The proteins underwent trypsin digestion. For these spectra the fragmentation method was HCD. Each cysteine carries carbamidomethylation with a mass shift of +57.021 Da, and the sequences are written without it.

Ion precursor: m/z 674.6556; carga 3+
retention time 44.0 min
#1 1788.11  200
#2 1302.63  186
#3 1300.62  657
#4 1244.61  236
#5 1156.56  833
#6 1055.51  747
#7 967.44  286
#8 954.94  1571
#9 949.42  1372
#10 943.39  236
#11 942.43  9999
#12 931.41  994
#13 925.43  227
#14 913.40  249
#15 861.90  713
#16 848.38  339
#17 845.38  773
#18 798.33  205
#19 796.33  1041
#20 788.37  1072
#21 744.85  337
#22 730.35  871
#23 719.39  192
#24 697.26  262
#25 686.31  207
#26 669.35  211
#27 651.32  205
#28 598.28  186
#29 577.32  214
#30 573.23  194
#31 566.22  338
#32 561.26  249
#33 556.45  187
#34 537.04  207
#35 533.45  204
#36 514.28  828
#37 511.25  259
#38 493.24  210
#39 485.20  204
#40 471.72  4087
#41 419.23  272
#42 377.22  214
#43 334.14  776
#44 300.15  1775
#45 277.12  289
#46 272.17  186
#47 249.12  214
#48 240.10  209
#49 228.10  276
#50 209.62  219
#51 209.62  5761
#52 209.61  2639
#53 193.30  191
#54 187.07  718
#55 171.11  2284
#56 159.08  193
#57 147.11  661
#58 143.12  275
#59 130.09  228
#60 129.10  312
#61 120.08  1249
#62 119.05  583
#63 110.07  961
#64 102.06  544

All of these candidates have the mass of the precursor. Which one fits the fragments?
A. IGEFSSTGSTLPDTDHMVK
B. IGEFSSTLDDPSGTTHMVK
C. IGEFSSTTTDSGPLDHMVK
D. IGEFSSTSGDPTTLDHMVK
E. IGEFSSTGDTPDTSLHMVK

IGEFSSTGSTLPDTDHMVK, labeled A.

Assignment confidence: very high, 99%
Matched peaks:
  942.43 y8
  471.72 y8++
  171.11 b2
  300.15 b3
  954.94 y18++
  949.42 b10-H2O
  120.08 immonium F
  788.37 y15++
  110.07 immonium H
  730.35 y6
  1156.56 y10
  514.28 y4
  334.14 int. GEF
  845.38 y7
  1055.51 y9
  187.07 int. GE
  861.90 y16++
  147.11 y1
  1300.62 y12
  102.06 immonium E
  848.38 b9-H2O
  566.22 int. PDTDH
  744.85 y14++
  129.10 y1-H2O
  277.12 int. EF
  967.44 b10
  143.12 a2
  697.26 int. PDTDHM
  130.09 y1-NH3
  377.22 y3
  249.12 int. EF-CO
  159.08 int. TG